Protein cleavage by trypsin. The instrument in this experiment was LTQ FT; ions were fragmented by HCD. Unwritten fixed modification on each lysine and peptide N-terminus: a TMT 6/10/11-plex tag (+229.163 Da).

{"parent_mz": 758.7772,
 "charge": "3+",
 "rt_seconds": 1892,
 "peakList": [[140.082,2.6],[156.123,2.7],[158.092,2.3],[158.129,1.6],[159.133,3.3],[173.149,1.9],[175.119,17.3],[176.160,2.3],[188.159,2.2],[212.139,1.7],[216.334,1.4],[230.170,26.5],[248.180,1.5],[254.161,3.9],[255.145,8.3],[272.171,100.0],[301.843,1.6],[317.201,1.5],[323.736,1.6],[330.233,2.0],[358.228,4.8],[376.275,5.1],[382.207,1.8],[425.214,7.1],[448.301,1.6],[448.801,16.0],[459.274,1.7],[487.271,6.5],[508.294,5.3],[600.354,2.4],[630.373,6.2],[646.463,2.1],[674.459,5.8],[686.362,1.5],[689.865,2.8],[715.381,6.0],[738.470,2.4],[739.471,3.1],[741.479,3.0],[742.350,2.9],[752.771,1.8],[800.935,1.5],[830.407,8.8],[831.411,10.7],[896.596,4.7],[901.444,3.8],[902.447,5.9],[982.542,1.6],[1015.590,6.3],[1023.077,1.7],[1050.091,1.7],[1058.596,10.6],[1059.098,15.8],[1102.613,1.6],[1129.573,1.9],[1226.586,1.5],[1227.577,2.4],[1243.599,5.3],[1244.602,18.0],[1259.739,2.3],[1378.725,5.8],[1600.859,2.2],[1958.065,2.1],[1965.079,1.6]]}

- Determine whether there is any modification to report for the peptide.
  Nope.

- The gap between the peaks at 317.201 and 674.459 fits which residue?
  The gap equals 357.258 and corresponds to lysine (K) with a TMT 6/10/11-plex tag, which has a residue mass of 357.258.

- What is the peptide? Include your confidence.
  1) SKPEDTFDYKK | 98%

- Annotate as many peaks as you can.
  230.170 intact tag; 317.201 b_1; 376.275 y_1; 448.801 y_3 2+; 508.294 b_5 2+; 630.373 y_6 2+; 646.463 a_2; 674.459 b_2; 689.865 b_8 2+; 752.771 p-H2O 3+; 800.935 y_9 2+; 896.596 y_3; 1015.590 b_5; 1259.739 y_6; 1378.725 b_8; 1600.859 y_9